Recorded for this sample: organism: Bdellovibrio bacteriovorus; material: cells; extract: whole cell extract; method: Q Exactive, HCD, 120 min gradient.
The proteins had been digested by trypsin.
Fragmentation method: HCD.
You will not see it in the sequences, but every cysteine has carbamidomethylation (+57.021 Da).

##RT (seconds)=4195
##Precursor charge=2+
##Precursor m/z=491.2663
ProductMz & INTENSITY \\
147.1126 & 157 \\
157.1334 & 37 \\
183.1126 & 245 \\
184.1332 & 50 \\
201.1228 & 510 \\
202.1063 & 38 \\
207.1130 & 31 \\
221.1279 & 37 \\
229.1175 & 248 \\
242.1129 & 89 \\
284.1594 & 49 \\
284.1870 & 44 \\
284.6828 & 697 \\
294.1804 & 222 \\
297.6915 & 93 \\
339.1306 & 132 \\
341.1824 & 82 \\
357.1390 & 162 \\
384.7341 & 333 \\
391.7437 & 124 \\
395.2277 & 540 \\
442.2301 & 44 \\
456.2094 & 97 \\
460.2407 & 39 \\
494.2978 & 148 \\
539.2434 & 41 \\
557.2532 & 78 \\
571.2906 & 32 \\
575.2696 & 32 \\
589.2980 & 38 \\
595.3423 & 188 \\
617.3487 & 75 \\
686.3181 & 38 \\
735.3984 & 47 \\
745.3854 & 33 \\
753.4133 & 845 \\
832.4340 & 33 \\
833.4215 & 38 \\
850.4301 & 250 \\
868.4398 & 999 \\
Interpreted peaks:
147.11 → y(1)
294.18 → y(2)
395.23 → y(3)
494.30 → y(4)
595.34 → y(5)
753.41 → y(7)
868.44 → y(8)
229.12 → b(2)
735.40 → y(7)-H2O
850.43 → y(8)-H2O
201.12 → a(2)
Suggested sequence: IN[Deamidated]GTTVTFK
Posterior probability: 99%
Formula: C44H72N10O15
Monoisotopic mass: 980.5179 Da
Share of listed intensity explained: 59%
Cleavages seen: 7 of 8
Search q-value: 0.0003
Protein: Large ribosomal subunit protein bL9 (rplI, Q6MRP1)
Species: Bdellovibrio bacteriovorus